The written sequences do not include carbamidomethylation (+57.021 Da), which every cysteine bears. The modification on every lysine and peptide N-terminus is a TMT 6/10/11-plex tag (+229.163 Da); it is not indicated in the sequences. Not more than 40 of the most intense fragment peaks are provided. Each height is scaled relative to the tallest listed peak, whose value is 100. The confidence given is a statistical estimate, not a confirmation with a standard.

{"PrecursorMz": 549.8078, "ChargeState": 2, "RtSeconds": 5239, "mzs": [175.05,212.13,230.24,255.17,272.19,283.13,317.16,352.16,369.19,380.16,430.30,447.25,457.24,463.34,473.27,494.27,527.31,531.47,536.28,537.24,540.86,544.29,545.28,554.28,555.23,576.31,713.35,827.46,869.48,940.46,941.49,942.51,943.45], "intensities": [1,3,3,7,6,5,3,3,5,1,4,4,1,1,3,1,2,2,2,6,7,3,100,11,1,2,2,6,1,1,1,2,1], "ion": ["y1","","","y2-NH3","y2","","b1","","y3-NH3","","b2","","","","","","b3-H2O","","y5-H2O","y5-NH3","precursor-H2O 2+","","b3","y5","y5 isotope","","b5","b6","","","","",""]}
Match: SLDPANPR (confidence 99%)
PTMs: only the fixed ones; Elemental formula: C44[13C]4H80N13[15N]O15; Monoisotopic mass: 1097.6032 Da; Mass error: -2.0 ppm; Intensity explained: 81%; Bonds covered: 6 of 7; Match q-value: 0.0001; Residues whose order the peaks leave open: P4-A5

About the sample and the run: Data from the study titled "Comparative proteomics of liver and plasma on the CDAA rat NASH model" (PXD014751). Sample organism: Rattus norvegicus. Recorded for this sample: strain: Han Wistar (RjHan:WI); time: 12 weeks on diet; diet: CDAA and CSAA animals mixed in one TMT plex. Proteins were digested with trypsin. Spectra from Orbitrap Fusion Lumos, fragmentation method CID. Low-resolution MS/MS; allow 0.5 m/z on fragment masses.